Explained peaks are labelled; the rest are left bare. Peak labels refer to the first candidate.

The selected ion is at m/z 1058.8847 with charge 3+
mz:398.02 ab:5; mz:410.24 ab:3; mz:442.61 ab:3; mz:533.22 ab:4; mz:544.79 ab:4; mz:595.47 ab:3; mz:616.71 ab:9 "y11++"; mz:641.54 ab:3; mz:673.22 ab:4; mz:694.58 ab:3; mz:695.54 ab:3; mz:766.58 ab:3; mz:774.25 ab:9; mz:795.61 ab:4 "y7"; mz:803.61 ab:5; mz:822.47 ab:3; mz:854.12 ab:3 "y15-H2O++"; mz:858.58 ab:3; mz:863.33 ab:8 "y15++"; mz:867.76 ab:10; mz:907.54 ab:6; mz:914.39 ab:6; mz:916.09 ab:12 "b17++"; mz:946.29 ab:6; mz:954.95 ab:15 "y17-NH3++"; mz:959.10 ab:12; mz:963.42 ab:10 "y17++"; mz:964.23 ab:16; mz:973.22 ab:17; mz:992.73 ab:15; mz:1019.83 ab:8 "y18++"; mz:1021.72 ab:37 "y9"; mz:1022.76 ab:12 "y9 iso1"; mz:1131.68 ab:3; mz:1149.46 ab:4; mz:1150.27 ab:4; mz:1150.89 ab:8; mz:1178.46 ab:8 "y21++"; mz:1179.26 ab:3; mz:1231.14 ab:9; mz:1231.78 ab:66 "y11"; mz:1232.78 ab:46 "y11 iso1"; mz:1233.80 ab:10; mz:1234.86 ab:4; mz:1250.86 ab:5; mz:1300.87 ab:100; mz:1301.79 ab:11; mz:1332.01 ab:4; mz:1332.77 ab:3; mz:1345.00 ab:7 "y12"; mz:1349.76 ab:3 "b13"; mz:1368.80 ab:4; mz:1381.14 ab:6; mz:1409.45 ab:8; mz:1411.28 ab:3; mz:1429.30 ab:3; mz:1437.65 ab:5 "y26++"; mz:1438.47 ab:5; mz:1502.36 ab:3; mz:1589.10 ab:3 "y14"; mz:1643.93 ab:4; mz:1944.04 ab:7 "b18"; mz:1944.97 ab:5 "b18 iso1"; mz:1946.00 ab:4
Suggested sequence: SLTGGC[+57.0215]PM[+15.9949]GPYIVTK[+8.0142]DELPLPENVNIVTK[+8.0142]
How sure: probable
Runners-up: SLTGGC[+57.0215]P[+15.9949]MGPYIVTK[+8.0142]DELPLPENVNIVTK[+8.0142], unlikely
Too few site-determining ions to place the modification firmly.
Formula: C127[13C]12H228N30[15N]4O45S2
Precursor mass error: -0.0 ppm
Intensity explained: 43%
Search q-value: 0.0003
Source protein: Uncharacterized protein SAV0968 (SAV0968, Q99VC2)
Residues: 195-223
Taxon: Staphylococcus aureus
Measured neutral mass: 3173.632 Da

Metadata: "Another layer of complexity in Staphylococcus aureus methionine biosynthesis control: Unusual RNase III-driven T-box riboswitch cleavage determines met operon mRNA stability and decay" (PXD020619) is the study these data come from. The sample was prepared from Staphylococcus aureus subsp. aureus str. Newman. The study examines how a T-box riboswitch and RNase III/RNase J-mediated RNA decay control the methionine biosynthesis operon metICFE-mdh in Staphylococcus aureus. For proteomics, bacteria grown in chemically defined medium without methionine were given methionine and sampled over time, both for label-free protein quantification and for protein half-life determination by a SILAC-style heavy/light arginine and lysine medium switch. Experimental condition: strain: Newman; material: cells; medium: chemically defined medium without methionine; treatment: methionine addition after methionine deprivation; dose: 10 mM methionine. The proteins underwent trypsin digestion. Low-resolution MS/MS; allow 0.5 m/z on fragment masses.